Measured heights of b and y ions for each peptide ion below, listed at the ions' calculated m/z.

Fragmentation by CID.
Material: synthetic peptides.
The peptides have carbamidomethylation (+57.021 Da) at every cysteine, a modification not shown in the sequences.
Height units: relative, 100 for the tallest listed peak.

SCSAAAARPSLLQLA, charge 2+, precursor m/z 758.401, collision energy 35
248.070	1	b2
331.198	2	y3
335.102	1	b3
388.179	2	b8 2+
406.139	1	b4
444.282	2	y4
449.279	1	y8 2+
477.176	2	b5
480.222	1	b10 2+
520.317	1	y10 2+
536.764	1	b11 2+
548.213	2	b6
557.366	1	y5
591.354	1	y12 2+
593.306	5	b12 2+
619.250	3	b7
634.870	1	y13 2+
644.398	1	y6
657.335	52	b13 2+
713.877	100	b14 2+
741.451	23	y7
775.352	31	b8
872.404	1	b9
897.552	9	y8
959.436	2	b10
968.589	8	y9
1039.626	6	y10
1072.520	8	b11
1110.663	4	y11
1181.700	1	y12
1185.604	11	b12
1268.732	2	y13
1313.663	3	b13

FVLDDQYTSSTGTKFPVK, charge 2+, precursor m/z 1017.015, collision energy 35
343.234	29	y3
360.228	2	b3
475.255	7	b4
490.302	35	y4
526.293	2	y10 2+
590.282	13	b5
618.397	14	y5
658.348	2	y12 2+
718.341	12	b6
719.445	12	y6
722.378	20	y13 2+
772.367	4	b14 2+
776.466	33	y7
779.891	61	y14 2+
837.404	34	y15 2+
845.902	1	b15 2+
877.514	26	y8
881.404	14	b7
893.947	100	y16 2+
894.428	100	b16 2+
943.481	9	y17 2+
943.962	9	b17 2+
964.546	41	y9
982.452	10	b8
1051.578	60	y10
1069.484	4	b9
1152.626	92	y11
1156.516	2	b10
1257.563	2	b11
1314.585	2	b12
1315.689	54	y12
1415.633	5	b13
1443.748	29	y13
1543.728	9	b14
1558.775	13	y14
1673.802	23	y15
1690.796	40	b15
1786.886	5	y16
1787.849	7	b16
1886.917	6	b17

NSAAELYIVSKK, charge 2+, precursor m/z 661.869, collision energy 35
202.082	19	b2
273.119	27	b3
275.208	5	y2
344.156	16	b4
362.240	30	y3
369.231	2	y6 2+
461.308	33	y4
473.199	14	b5
490.295	4	y8 2+
561.332	91	y10 2+
574.392	36	y5
586.283	14	b6
588.817	3	b11 2+
604.848	59	y11 2+
737.456	81	y6
749.346	11	b7
850.540	72	y7
862.430	12	b8
961.499	18	b9
979.582	83	y8
1048.531	6	b10
1050.619	100	y9
1121.656	46	y10
1176.626	4	b11
1208.688	2	y11

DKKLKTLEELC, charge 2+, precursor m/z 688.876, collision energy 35
244.129	7	b2
292.133	23	y2
307.205	1	b5 2+
372.224	13	b3
414.271	1	b7 2+
421.175	5	y3
478.792	4	b8 2+
485.308	31	b4
503.268	1	y8 2+
543.314	12	b9 2+
550.218	9	y4
567.315	19	y9 2+
599.856	100	b10 2+
613.403	26	b5
631.363	90	y10 2+
663.302	13	y5
714.451	18	b6
764.349	16	y6
827.535	30	b7
892.444	34	y7
956.578	33	b8
1005.529	37	y8
1085.620	31	b9
1133.623	32	y9
1198.704	53	b10
1261.718	1	y10

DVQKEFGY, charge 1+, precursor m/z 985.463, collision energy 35
343.161	15	b3
386.171	3	y3
471.256	14	b4
515.214	6	y4
600.299	74	b5
643.309	39	y5
747.367	100	b6
771.367	16	y6
804.389	42	b7
870.436	23	y7

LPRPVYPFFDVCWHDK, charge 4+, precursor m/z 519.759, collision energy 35
147.113	1	y1
184.126	1	b3 2+
195.764	1	y4 3+
200.103	1	y3 2+
211.144	1	b2
249.108	1	y5 3+
262.140	1	y2
282.131	2	y6 3+
282.187	2	b5 2+
293.143	1	y4 2+
363.719	21	b6 2+
367.245	1	b3
369.496	1	y8 3+
373.158	1	y5 2+
399.199	1	y3
412.245	8	b7 2+
418.518	1	y9 3+
422.692	9	y6 2+
450.869	77	y10 3+
464.298	1	b4
480.206	6	y7 2+
485.779	5	b8 2+
505.224	6	y11 3+
538.247	1	y12 3+
553.740	12	y8 2+
559.313	1	b9 2+
563.366	24	b5
570.598	1	y13 3+
585.278	3	y4
605.633	1	b14 3+
616.827	5	b10 2+
627.274	12	y9 2+
643.975	1	b15 3+
654.982	43	y15 3+
666.361	52	b11 2+
675.800	100	y10 2+
726.430	22	b6
745.309	1	y5
746.376	1	b12 2+
757.332	2	y11 2+
823.482	1	b7
839.416	1	b13 2+
844.377	1	y6
855.393	1	y13 2+
959.404	1	y7
970.551	1	b8
1106.472	1	y8
1253.541	1	y9

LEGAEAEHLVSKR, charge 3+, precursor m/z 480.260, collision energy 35
152.111	4	y2 2+
175.119	2	y1
195.627	1	y3 2+
243.134	64	b2
245.161	1	y4 2+
300.155	4	b3
301.703	1	y5 2+
303.214	1	y2
370.232	6	y6 2+
371.193	3	b4
390.246	3	y3
419.190	2	b8 2+
434.754	2	y7 2+
470.272	9	y8 2+
489.314	4	y4
500.235	1	b5
525.267	1	b10 2+
534.793	17	y9 2+
568.783	1	b11 2+
570.312	12	y10 2+
571.272	2	b6
602.398	2	y5
632.830	1	b12 2+
663.344	100	y12 2+
700.315	1	b7
739.457	2	y6
837.374	1	b8
868.500	1	y7
939.537	1	y8
950.458	1	b9
1049.526	1	b10
1136.558	1	b11